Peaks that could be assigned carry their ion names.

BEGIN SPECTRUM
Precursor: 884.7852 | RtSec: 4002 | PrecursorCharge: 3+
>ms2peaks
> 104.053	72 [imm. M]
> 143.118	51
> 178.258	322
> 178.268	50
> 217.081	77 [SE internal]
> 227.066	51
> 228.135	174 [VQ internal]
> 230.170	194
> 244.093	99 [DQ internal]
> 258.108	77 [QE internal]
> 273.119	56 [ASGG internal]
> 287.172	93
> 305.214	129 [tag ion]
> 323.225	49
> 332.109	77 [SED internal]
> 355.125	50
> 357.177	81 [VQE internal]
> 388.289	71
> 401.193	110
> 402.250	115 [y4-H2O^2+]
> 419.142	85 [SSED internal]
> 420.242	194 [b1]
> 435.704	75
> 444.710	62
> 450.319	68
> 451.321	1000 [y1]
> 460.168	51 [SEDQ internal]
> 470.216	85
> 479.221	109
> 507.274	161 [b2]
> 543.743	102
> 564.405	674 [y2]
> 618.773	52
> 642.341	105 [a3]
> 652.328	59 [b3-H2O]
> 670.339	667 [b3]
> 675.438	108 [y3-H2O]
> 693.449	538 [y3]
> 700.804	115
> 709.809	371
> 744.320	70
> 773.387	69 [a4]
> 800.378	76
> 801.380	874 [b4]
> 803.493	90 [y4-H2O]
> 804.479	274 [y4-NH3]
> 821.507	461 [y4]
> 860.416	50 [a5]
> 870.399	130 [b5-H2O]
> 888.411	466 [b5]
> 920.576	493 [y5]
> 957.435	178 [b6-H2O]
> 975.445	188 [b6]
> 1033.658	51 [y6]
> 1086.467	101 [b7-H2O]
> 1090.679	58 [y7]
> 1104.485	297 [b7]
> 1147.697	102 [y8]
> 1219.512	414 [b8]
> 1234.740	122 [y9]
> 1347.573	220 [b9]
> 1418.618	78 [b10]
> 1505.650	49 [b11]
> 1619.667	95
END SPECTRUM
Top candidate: [TMTpro]-DSYMSSEDQASGGIVQELK[TMTpro]
Est. probability: 99%
Modified residues: a TMTpro tag on the N-terminus and a TMTpro tag on K19
Molecular formula: C100[13C]14H184N24[15N]4O41S
Calculated monoisotopic mass: 2651.3246 Da
Error: +3.5 ppm
Explained intensity: 80%
Backbone bonds with an ion: 18 of 18
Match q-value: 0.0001

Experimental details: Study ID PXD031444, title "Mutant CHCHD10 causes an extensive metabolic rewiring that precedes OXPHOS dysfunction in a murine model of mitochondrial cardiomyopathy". The sample under study is from Mus musculus. Protein cleavage by trypsin. Acquisition: HCD on Orbitrap Fusion Lumos.